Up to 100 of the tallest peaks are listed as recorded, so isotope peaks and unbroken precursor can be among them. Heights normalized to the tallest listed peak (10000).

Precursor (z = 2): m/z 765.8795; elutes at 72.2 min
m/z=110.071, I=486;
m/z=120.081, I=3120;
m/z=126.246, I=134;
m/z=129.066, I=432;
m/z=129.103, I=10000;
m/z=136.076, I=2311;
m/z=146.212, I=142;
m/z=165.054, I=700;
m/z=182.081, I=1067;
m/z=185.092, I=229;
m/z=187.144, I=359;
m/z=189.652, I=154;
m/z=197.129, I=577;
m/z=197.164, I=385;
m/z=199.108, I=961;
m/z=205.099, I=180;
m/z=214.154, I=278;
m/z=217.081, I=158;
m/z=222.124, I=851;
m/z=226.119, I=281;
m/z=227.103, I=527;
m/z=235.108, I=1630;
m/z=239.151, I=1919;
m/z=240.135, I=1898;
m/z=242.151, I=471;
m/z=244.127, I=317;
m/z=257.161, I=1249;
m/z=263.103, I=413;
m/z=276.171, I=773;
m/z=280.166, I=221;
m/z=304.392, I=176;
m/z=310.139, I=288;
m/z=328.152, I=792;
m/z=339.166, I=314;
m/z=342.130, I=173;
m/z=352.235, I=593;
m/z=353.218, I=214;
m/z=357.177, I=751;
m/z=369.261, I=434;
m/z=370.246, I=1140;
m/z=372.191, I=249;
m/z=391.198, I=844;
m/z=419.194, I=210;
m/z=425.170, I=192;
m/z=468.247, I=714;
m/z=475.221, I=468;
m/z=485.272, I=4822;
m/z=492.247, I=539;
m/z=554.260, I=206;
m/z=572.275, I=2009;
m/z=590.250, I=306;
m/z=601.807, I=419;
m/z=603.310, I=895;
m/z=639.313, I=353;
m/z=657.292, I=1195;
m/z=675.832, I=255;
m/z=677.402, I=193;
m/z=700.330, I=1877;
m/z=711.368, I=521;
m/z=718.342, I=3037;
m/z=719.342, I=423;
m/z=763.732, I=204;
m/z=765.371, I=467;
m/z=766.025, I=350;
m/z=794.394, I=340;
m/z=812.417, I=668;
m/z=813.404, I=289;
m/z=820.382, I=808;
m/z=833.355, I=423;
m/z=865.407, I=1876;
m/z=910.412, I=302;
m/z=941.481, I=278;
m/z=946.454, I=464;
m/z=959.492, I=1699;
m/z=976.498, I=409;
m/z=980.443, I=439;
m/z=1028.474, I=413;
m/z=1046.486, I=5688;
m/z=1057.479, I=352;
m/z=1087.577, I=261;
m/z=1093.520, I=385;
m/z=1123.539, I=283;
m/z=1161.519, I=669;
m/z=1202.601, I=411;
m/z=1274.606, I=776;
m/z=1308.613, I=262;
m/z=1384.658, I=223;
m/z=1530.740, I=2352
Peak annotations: 182.08 y1; 572.28 y4; 820.38 y6; 475.22 y7²⁺; 1046.49 y8; 1161.52 y9; 1274.61 y10; 257.16 b2; 370.25 b3; 485.27 b4; 711.37 b6; 812.42 b7; 959.49 b8; 1087.58 b9; 1202.60 b10; 601.81 b10²⁺; 554.26 y4-H2O; 1028.47 y8-H2O; 1384.66 y11-H2O; 239.15 b2-H2O; 240.14 b2-NH3; 352.24 b3-H2O; 353.22 b3-NH3; 468.25 b4-NH3; 794.39 b7-H2O; 941.48 b8-H2O; 199.11 int. PE-CO; 214.15 int. QI-CO; 227.10 int. PE; 235.11 int. DF-CO; 242.15 int. QI; 244.13 int. KD; 263.10 int. DF; 276.17 int. FK; 310.14 int. PET-H2O; 328.15 int. PET; 342.13 int. DPE; 357.18 int. QID; 391.20 int. FKD; 492.25 int. TFKD; 718.34 int. PETFKD; 120.08 Imm-F; 136.08 Imm-Y; 719.34 int. PETFKD M+1
Likeliest peptide: KQIDPETFKDFY - 99%
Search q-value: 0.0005
Source protein: DENN domain-containing protein 3 (DENND3, A2RUS2)
Location: 682-693
Neutral mass: 1529.744 Da
Stretches of unproven order: K1-Q2

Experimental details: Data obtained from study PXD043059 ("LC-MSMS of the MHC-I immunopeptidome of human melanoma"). The sample was sourced from Homo sapiens. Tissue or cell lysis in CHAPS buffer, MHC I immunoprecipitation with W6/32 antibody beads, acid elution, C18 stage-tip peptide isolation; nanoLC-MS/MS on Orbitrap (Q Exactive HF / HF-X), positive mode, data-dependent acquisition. The sample: extract: MHC class I immunoprecipitated peptides. Take into account that no protease digestion was applied to these peptides.